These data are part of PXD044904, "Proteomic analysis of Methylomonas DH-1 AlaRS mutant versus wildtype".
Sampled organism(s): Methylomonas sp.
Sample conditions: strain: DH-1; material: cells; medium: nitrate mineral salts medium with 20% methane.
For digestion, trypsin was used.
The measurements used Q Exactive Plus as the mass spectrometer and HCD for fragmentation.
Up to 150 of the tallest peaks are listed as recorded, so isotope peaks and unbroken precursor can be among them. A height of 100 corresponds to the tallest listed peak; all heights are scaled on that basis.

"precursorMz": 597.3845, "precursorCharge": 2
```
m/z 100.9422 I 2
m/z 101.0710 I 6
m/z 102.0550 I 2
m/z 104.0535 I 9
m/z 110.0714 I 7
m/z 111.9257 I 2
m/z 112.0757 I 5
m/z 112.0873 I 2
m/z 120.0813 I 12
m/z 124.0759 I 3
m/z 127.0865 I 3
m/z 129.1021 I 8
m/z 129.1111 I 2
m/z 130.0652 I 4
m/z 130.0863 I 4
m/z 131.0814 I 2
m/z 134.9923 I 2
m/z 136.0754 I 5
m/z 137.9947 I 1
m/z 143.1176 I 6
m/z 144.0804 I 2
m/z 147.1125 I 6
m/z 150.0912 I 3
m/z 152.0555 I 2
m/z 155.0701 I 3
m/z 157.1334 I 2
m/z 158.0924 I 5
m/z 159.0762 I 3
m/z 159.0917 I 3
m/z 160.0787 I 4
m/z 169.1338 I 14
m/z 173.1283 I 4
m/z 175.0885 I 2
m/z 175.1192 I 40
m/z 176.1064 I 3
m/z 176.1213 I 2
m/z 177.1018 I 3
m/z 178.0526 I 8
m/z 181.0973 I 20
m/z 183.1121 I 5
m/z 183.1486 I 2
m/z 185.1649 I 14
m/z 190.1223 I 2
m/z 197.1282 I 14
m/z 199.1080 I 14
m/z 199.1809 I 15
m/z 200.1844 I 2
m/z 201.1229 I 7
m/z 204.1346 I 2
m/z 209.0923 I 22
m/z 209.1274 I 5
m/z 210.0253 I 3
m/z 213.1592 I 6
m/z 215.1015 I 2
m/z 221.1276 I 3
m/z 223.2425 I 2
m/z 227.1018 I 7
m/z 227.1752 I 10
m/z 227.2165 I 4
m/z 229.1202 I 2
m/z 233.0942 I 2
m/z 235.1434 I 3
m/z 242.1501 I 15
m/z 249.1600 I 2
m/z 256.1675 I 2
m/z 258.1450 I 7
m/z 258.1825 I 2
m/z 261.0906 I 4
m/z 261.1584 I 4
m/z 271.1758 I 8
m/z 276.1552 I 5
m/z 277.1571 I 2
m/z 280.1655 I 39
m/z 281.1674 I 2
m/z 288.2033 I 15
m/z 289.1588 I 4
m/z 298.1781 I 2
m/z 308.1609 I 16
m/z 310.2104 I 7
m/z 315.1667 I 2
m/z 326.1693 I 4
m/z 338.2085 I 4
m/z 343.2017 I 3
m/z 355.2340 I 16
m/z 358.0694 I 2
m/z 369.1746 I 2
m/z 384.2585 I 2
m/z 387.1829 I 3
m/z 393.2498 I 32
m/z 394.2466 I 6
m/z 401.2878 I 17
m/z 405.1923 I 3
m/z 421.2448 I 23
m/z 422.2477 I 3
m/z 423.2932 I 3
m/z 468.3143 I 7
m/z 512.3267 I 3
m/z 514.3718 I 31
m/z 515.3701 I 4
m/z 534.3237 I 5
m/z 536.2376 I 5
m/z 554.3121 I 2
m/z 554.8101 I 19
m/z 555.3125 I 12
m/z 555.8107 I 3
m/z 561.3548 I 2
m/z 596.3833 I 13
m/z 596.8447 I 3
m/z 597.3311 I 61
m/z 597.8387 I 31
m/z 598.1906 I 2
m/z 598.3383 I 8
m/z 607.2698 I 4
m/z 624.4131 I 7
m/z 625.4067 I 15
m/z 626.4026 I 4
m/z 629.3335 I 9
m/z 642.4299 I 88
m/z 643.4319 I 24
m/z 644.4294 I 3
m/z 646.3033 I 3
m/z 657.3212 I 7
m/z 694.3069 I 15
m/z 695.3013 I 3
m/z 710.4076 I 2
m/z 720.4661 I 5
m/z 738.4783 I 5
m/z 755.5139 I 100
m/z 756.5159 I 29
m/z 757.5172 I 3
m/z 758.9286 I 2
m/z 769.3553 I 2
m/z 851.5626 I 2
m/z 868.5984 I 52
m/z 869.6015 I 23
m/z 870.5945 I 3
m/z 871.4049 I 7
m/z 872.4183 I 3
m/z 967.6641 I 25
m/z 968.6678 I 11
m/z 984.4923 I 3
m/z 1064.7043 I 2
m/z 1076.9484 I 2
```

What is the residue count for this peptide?
The peptide has 10 residues.

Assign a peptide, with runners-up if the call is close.
EPVLLQLLLR (confidence 99%)

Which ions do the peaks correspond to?
755.5139: y6 | 642.4299: y5 | 868.5984: y7 | 175.1192: y1 | 514.3718: y4 | 756.5159: y6 M+1 | 967.6641: y8 | 643.4319: y5 M+1 | 421.2448: b4-H2O | 869.6015: y7 M+1 | 209.0923: b2-H2O | 401.2878: y3 | 355.2340: internal LLQ | 308.1609: b3-H2O | 288.2033: y2 | 625.4067: y5-NH3 | 242.1501: internal LQ | 199.1809: internal LL-CO | 199.1080: a2 | 197.1282: internal PV | 185.1649: internal VL-CO | 169.1338: internal PV-CO | 968.6678: y8 M+1 | 227.1752: internal LL | 271.1758: y2-NH3 | 227.1018: b2 | 310.2104: internal PVL | 101.0710: Q immonium | 213.1592: internal VL | 158.0924: y1-NH3 | 534.3237: b5-H2O | 326.1693: b3 | 515.3701: y4 M+1 | 757.5172: y6 M+2 | 423.2932: internal PVLL | 422.2477: b4-H2O M+1 | 644.4294: y5 M+2 | 112.0873: R-NH3 immonium | 176.1213: y1 M+1 | 102.0550: a1 | 384.2585: y3-NH3 | 298.1781: a3 | 200.1844: internal LL-CO M+1

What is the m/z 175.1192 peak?
For m/z 175.1192, the assignment is y1: the last residue (R), charge 1+.